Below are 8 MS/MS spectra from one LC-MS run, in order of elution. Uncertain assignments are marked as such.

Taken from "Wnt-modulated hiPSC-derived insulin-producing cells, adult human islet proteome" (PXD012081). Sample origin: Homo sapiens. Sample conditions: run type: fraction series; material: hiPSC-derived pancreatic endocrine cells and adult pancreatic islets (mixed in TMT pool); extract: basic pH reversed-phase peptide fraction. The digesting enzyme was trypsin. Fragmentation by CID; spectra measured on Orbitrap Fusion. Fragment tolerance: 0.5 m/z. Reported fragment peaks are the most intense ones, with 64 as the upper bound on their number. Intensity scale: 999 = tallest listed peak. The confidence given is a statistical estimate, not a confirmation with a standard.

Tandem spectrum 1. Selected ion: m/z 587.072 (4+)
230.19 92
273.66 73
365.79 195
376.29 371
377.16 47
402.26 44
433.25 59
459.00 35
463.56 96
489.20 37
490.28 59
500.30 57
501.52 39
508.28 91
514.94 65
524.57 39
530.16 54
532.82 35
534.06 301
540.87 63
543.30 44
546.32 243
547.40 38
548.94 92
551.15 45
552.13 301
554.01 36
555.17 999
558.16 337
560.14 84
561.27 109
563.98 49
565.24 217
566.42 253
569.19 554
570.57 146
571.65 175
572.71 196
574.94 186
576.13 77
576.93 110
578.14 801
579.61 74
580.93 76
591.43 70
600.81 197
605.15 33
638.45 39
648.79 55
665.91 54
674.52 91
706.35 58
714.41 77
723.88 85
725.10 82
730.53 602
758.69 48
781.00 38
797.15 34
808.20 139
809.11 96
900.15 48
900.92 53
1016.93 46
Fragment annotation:
365.79: b5++
376.29: y1
377.16: y1 iso1
402.26: b2
433.25: y2
508.28: b8++
546.32: y3
547.40: y3 iso1
558.16: b12+++ or b3
578.14: y13+++
600.81: b14+++
665.91: y9++
674.52: y5
730.53: y10++
Matches:
1. [+229.1629]-GDRGDVGEK[+229.1629]GP[+15.9949]EGAP[+15.9949]GK[+229.1629] | fair

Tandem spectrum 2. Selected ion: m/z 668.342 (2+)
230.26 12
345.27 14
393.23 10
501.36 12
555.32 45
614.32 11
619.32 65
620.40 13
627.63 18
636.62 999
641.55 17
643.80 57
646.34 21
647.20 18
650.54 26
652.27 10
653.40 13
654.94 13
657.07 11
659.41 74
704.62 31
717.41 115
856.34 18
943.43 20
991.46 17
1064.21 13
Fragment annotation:
345.27: b1
619.32: y5
620.40: y5 iso1
659.41: p-H2O++
717.41: b5
Matches:
1. [+229.1629]-N[+0.9840]GVTDLSM[+15.9949]PR | tentative

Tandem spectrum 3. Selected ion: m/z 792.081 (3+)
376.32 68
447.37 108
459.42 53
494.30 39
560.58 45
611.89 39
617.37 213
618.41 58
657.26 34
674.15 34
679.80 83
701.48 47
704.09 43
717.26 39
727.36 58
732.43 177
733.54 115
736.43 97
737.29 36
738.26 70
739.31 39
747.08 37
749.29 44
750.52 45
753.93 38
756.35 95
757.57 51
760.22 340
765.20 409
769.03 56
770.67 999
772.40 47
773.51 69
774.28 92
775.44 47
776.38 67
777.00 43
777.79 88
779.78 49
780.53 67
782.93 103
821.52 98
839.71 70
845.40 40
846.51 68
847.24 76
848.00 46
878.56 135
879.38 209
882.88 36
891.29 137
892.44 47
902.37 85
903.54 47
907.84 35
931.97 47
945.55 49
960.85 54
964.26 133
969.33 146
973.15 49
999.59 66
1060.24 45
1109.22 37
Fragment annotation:
376.32: y1
447.37: y2
617.37: y4
618.41: y4 iso1
657.26: b8++
732.43: y5
736.43: b10++
756.35: b11-NH3++ or b11-H2O++
765.20: b11++
821.52: b12++
845.40: y6
879.38: b13++
902.37: y7
903.54: y7 iso1
964.26: b15++
999.59: b16++
Matches:
1. [+229.1629]-RDM[+15.9949]YTIC[+57.0215]QSAGLDGLAK[+229.1629] via the M+1 peak | good
Share of listed intensity explained: 32%
Bond coverage: 7 of 16

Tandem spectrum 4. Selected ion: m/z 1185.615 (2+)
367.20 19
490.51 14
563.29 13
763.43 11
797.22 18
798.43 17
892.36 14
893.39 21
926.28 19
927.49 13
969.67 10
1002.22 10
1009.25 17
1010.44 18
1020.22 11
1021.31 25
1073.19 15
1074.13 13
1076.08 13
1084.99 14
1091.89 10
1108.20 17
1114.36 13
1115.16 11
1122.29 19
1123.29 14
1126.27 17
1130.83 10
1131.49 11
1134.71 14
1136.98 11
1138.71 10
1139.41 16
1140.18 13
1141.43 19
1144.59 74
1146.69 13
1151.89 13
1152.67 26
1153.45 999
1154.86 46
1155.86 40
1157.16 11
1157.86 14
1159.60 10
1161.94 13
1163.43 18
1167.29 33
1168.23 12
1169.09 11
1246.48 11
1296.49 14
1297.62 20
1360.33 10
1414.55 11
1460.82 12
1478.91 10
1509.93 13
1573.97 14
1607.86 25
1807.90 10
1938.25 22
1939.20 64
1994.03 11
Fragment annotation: nothing assigned
Matches:
1. [+229.1629]-HPVSLEQYLM[+15.9949]EGSYNK[+229.1629] via the M+1 peak | fair
2. [+229.1629]-HPVSLEQ[+0.9840]YLM[+15.9949]EGSYNK[+229.1629] | speculative
Either deamidation, or the instrument picked a heavier isotope.

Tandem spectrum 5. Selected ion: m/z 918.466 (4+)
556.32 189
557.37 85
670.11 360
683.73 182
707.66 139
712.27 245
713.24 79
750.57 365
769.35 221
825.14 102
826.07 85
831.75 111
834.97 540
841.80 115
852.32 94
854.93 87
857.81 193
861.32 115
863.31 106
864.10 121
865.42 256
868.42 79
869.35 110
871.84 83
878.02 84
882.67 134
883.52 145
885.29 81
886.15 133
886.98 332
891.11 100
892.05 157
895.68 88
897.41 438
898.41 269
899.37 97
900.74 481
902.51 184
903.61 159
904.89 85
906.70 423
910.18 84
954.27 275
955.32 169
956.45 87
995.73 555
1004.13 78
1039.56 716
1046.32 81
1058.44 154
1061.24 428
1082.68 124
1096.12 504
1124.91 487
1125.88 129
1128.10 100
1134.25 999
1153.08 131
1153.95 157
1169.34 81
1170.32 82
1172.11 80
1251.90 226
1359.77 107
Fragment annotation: nothing assigned
Matches: no confident match

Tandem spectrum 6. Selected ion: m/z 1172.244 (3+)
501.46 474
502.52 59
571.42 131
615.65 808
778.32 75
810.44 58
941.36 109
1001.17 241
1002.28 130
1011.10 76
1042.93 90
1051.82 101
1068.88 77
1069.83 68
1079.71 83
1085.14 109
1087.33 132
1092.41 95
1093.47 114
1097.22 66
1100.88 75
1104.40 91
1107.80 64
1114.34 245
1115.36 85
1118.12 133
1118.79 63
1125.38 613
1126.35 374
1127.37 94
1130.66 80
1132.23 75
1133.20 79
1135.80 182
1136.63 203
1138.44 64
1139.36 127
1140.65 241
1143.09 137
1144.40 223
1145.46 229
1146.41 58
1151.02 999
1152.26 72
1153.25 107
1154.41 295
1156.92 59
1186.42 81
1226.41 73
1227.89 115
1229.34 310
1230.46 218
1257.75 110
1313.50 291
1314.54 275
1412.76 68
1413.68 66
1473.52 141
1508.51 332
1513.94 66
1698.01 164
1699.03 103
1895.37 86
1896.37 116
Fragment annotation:
501.46: b7++
571.42: y5
615.65: b9++
810.44: b13++
941.36: y9
1001.17: b7 or b17++
1042.93: b18-H2O++
1051.82: b18++
1092.41: b19-H2O++
1097.22: b8-NH3
1114.34: b8
1115.36: b8 iso1
1125.38: y11
1126.35: y11 iso1
1135.80: b20-H2O++
1145.46: b20++
1186.42: b21-H2O++
1226.41: y12
1229.34: b9
1230.46: b9 iso1
1257.75: y25++
1313.50: y13
1314.54: y13 iso1
1412.76: y14
1413.68: y14 iso1
1473.52: b12-NH3
Matches:
1. [+229.1629]-RDPSSNDIN[+0.9840]GGM[+15.9949]EPTPSTVSTPSPSADLLGLR | tentative
2. [+229.1629]-RDPSSN[+0.9840]DINGGM[+15.9949]EPTPSTVSTPSPSADLLGLR | speculative
The peaks do not settle the modification site.

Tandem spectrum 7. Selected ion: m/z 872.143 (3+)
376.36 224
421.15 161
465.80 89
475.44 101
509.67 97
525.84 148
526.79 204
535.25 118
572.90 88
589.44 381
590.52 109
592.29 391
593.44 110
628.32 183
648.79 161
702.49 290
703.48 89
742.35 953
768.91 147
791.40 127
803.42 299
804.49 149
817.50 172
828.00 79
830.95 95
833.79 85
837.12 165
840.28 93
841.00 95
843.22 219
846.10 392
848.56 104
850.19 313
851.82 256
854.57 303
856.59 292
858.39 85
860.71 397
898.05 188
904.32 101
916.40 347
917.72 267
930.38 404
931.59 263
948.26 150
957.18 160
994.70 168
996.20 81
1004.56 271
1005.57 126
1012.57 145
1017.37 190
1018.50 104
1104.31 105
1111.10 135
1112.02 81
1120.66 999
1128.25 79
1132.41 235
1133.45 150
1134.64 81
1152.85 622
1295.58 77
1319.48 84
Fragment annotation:
376.36: y1
589.44: y3
590.52: y3 iso1
592.29: b3
593.44: b3 iso1
648.79: y9++
702.49: y4
703.48: y4 iso1
742.35: b11++
803.42: y5
804.49: y5 iso1
817.50: b5
841.00: b13-H2O++
843.22: y13++
850.19: b13++
916.40: y6
930.38: b6
957.18: b15++
1004.56: b16-H2O++
1017.37: b7 or y7
1104.31: b8
1111.10: b18-H2O++
1132.41: y8
1133.45: y8 iso1
1295.58: y9
1319.48: b10
Matches:
1. [+229.1629]-AYQPQISSTNYN[+0.9840]TLTLNVK[+229.1629] | tentative
2. [+229.1629]-AYQPQISSTNYNTLTLN[+0.9840]VK[+229.1629] | speculative
3. [+229.1629]-AYQPQISSTN[+0.9840]YNTLTLNVK[+229.1629] | speculative
The peaks do not settle the modification site.

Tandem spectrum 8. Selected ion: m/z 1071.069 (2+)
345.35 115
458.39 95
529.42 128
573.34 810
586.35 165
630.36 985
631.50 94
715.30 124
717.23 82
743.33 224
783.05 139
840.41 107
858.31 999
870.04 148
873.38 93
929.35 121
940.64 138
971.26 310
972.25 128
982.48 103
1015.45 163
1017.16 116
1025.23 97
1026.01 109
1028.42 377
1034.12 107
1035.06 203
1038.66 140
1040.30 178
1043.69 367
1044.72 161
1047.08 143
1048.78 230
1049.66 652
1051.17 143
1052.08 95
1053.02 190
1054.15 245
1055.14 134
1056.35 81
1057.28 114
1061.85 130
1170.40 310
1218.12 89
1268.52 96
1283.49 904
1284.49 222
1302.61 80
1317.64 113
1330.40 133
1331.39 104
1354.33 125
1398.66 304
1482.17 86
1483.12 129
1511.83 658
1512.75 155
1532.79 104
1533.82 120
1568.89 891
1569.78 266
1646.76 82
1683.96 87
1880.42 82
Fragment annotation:
345.35: b1
458.39: b2
529.42: y5
573.34: b3
630.36: y6 or b4
715.30: a5
743.33: b5
840.41: b6-H2O
858.31: b6
873.38: y8
971.26: b7
972.25: b7 iso1
1061.85: p-H2O++
1170.40: y11
1268.52: b10
1283.49: y12
1284.49: y12 iso1
1398.66: y13
1511.83: y14
1512.75: y14 iso1
1568.89: y15
1569.78: y15 iso1
1683.96: y16
Matches:
1. [+229.1629]-DLN[+0.9840]GIDLTPVQDTPVASR | good
Share of listed intensity explained: 56%
Bond coverage: 9 of 17